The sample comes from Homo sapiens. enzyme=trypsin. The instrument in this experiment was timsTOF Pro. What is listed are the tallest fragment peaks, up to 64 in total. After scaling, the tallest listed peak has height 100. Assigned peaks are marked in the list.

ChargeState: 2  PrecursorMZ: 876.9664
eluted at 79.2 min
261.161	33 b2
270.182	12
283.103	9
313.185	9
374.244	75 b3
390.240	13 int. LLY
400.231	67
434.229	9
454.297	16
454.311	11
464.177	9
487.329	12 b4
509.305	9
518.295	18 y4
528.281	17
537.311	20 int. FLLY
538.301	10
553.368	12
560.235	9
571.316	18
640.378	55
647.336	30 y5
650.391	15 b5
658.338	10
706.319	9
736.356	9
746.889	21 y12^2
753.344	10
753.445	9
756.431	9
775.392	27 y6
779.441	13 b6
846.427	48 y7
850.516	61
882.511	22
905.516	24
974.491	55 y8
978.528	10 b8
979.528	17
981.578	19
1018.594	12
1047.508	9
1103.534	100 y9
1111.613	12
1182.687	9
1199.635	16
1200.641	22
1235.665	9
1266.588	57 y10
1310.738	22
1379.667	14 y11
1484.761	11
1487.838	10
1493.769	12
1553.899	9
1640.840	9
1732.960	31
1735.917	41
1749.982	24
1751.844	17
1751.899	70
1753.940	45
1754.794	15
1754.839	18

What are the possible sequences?
IFLLYEQAQEEITR [99%]

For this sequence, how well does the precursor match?
Computed m/z 876.9620, giving +5.0 ppm error.